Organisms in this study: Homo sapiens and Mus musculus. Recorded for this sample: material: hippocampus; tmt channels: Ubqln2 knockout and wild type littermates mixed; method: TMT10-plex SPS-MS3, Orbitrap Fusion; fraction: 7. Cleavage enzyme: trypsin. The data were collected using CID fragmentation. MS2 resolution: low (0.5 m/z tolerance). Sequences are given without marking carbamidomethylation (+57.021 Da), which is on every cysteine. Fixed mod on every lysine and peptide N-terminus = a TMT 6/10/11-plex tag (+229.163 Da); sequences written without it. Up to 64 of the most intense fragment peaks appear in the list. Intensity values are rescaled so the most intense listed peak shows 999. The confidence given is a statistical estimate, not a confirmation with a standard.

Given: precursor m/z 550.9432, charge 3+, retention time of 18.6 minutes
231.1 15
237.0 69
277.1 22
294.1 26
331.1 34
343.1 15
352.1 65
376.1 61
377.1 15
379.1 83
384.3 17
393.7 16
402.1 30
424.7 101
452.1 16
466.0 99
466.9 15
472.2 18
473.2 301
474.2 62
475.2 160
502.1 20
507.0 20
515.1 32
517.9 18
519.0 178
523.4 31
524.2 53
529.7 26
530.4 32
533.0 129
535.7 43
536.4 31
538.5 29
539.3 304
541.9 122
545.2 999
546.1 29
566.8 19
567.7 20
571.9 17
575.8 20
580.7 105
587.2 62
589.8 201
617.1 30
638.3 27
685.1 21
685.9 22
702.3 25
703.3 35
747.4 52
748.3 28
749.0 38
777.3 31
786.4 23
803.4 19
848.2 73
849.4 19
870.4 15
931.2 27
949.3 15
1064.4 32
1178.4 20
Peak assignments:
ion	m/z
y1	376.1
y2	473.2
y2 2+	237.0
y3	587.2
y3 2+	294.1
y4	702.3
y5 2+	402.1
b4	617.1
b5	777.3
b6	848.2
b6 2+	424.7
b7	949.3
b7 2+	475.2
b8	1064.4
b8 2+	533.0
b9	1178.4
b9 2+	589.8
b10 2+	638.3
b7-H2O 2+	466.0
b9-H2O 2+	580.7
precursor-H2O 3+	545.2
y1 isotope	377.1
Peptide candidates:
* NSADCATDNPK (99%)
Elemental formula: C61[13C]8H113N17[15N]2O25S
Precursor error: -0.4 ppm
Share of listed intensity explained: 60%
Cleavages seen: 7 of 10
Source protein: Transcriptional regulator ATRX (Atrx, Q61687)
Position in protein: 690-700
Organism: Mus musculus
Residues the ladder does not order: N1-D4